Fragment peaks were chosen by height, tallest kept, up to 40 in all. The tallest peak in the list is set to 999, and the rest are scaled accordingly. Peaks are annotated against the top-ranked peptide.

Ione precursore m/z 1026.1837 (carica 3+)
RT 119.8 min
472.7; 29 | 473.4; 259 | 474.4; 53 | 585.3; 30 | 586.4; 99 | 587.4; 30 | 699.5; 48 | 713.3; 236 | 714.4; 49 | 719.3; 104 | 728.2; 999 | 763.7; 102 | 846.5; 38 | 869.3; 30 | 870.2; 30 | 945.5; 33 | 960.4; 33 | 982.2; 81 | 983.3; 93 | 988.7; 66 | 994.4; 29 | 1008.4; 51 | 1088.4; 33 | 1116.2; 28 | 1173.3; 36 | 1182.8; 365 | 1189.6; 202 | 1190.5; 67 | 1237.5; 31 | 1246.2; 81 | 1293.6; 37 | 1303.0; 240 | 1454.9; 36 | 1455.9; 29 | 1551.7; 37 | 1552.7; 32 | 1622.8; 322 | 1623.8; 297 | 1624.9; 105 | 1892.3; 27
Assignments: 728.2 [y11++], 1182.8 [y20++], 1622.8 [b15], 1623.8 [b15 iso1], 473.4 [y2], 1303.0 [b24++], 713.3 [b6], 1189.6 [b22++ or b11-NH3], 763.7 [y12++], 586.4 [y3], 1246.2 [b23++], 988.7 [y25+++], 474.4 [y2 iso1], 714.4 [b6 iso1], 699.5 [y4], 846.5 [y5], 1293.6 [b12], 1551.7 [b14], 1454.9 [y11], 1552.7 [b14 iso1], 587.4 [y3 iso1], 585.3 [b5], 1455.9 [y11 iso1], 1116.2 [b21++]
ID: (+42.01)-AEGERQPPPDSSEEAPPATQNFIIPK(+229.16) 0.90
Modifications: acetylation on the N-terminus and a TMT 6/10/11-plex tag on K26; Monoisotopic mass: 3075.5352 Da; Share of listed intensity explained: 82%; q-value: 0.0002; From protein: Serine/threonine-protein phosphatase 2A activator (PTPA, Q15257); Residues: 2-27; Residues the ladder does not order: E2-R5, P7-S12, P16-N21, P25-K26

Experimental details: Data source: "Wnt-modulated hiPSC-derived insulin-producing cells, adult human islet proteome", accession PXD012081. Origin (species): Homo sapiens. Experimental condition: run type: fraction series; material: hiPSC-derived pancreatic endocrine cells and adult pancreatic islets (mixed in TMT pool); extract: basic pH reversed-phase peptide fraction. Enzymatic digestion was performed using trypsin. Precursors were fragmented using CID; instrument: Orbitrap Fusion. Fragment m/z values are accurate only to about 0.5.